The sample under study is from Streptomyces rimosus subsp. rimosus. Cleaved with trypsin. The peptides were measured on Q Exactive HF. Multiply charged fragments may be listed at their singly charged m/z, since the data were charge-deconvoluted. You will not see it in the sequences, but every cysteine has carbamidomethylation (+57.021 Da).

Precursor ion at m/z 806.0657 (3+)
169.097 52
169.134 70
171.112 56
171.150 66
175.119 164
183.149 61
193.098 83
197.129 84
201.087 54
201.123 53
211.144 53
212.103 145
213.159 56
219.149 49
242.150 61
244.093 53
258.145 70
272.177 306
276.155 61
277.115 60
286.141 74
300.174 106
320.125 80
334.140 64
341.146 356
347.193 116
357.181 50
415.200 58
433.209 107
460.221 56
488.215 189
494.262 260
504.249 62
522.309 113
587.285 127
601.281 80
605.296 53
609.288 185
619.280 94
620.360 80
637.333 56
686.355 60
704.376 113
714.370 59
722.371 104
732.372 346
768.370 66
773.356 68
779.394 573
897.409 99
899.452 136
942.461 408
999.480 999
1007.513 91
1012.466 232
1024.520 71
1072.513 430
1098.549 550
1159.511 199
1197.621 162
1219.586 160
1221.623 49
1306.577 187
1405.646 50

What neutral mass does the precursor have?
It is 2415.175 Da, since (m/z − 1.00728) × 3 gives that value.

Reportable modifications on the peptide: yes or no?
The answer is no.

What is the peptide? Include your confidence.
WIGFDIPNEFVVGYGLDFAEK, probability 99%

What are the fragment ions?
{"171.112": "int IG", "183.149": "int IP-CO", "201.087": "int AE", "211.144": "int IP", "212.103": "int PN", "244.093": "int NE", "258.145": "y_2-H2O", "272.177": "a_2", "276.155": "y_2", "286.141": "int GLD", "300.174": "b_2", "320.125": "int GFD", "334.140": "int DFA", "341.146": "int PNE", "347.193": "y_3", "433.209": "int IGFD", "488.215": "int PNEF", "494.262": "y_4", "587.285": "int PNEFV", "601.281": "b_5-H2O", "609.288": "y_5", "686.355": "int PNEFVV", "704.376": "a_6", "714.370": "b_6-H2O", "722.371": "y_6", "732.372": "b_6", "779.394": "y_7", "899.452": "y_16^2+", "942.461": "y_8", "999.480": "y_9", "1072.513": "b_9", "1098.549": "y_10", "1197.621": "y_11", "1219.586": "b_10"}

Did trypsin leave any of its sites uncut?
Missed sites: 0.

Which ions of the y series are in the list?
y2, y3, y4, y5, y6, y7, y8, y9, y10, y11 and y16.

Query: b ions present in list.
b2, b6, b9 and b10.